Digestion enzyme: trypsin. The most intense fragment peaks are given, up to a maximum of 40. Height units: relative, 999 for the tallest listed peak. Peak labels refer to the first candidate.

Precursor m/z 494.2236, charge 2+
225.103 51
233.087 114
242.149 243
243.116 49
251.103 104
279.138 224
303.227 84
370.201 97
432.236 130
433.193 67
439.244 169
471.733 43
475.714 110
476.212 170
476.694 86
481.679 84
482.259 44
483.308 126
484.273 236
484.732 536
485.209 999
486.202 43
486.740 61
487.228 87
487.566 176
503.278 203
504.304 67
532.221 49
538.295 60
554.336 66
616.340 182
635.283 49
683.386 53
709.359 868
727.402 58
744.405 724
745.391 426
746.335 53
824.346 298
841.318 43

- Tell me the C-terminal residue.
  Lysine, symbol K.

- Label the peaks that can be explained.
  [(251.103, "a(2)"), (485.209, "p-H2O 2+"), (532.221, "b(5)-NH3"), (538.295, "y(4)"), (635.283, "y(5)-NH3"), (709.359, "y(6)"), (824.346, "y(7)"), (841.318, "b(7)")]

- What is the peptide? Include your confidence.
  YDGNVYEK
Confidence: 99%

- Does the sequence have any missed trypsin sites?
  None.

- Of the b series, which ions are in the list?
  b7.

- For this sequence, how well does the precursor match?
  The calculated m/z equals 494.2245; accordingly, the error equals -1.9 ppm.

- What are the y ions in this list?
  y4, y6 and y7.